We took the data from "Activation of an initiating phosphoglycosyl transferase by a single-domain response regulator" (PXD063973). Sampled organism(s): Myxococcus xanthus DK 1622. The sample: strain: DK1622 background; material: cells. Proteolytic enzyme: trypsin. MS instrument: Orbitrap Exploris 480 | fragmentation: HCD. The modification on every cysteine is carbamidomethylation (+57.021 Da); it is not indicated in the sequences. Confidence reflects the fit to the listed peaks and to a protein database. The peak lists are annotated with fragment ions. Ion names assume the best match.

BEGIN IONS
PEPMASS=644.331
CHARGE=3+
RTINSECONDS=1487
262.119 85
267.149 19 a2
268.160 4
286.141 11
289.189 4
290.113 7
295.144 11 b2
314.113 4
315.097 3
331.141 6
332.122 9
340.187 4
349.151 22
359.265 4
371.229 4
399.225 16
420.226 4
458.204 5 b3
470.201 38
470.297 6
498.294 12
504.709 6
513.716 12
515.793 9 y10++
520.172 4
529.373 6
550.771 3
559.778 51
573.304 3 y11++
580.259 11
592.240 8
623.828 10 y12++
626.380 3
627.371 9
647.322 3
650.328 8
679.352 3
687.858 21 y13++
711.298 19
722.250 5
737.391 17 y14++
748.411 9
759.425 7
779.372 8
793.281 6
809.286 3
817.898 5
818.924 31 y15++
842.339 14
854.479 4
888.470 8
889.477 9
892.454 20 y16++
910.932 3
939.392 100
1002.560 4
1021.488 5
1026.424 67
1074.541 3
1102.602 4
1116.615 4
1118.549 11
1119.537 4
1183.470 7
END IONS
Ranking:
1. FFYVQTDGGRLNASISR 90%
PTMs: none | Elemental formula: C86H131N25O26 | Bond coverage: 7 of 16 | Source protein: Uncharacterized protein (MXAN_4860, Q1D2V4) | Position in protein: 257-273 | Species: Myxococcus xanthus | Measured neutral mass: 1929.971 Da | Residues whose order the peaks leave open: G8-R17
Looks chimeric with: NFSPMMCMAAK, charge 2, m/z 644.27; its peaks: 262.119 b2; 289.189 y3; 349.151 b3; 420.226 y4; 580.259 y5; 711.298 y6; 842.339 y7; 939.392 y8; 1026.424 y9